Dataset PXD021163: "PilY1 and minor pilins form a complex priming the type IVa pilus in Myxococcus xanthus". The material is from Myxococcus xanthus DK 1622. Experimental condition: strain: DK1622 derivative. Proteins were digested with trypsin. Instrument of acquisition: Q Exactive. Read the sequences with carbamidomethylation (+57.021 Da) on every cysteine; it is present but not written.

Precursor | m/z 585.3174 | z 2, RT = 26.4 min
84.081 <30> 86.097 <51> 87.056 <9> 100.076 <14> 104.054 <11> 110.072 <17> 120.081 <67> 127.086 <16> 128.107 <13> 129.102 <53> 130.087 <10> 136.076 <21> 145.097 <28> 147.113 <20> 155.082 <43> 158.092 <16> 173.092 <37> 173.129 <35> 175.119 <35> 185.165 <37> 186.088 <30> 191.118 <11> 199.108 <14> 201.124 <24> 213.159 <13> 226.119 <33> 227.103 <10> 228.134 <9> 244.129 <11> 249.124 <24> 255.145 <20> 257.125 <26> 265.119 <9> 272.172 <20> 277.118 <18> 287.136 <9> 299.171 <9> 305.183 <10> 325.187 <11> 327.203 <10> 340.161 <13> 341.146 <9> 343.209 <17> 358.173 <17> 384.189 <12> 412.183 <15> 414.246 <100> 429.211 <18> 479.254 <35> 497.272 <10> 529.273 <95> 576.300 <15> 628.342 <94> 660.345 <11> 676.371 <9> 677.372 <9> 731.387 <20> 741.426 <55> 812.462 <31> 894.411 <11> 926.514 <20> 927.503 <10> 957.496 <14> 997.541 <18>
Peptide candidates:
1) ATANALVN[+0.9840]AAPR | confident
PTMs: deamidation on N8
Chemical formula: C49H84N16O17
Theoretical neutral mass: 1168.6200 Da
Organism: Myxococcus xanthus
Precursor neutral mass: 1168.620 Da
Residues the ladder does not order: A1-T2
Labelled peaks:
175.12  y(1)
272.17  y(2)
343.21  y(3)
414.25  y(4)
529.27  y(5)
628.34  y(6)
741.43  y(7)
812.46  y(8)
926.51  y(9)
997.54  y(10)
173.09  b(2)
244.13  b(3)
358.17  b(4)
429.21  b(5)
158.09  y(1)-NH3
255.15  y(2)-NH3
155.08  b(2)-H2O
226.12  b(3)-H2O
340.16  b(4)-H2O
341.15  b(4)-NH3
412.18  b(5)-NH3
145.10  a(2)
185.17  LV-CO internal
186.09  AN internal
213.16  LV internal
257.13  ANA internal
287.14  TAN internal
299.17  NAL internal
86.10  immonium L/I
87.06  immonium N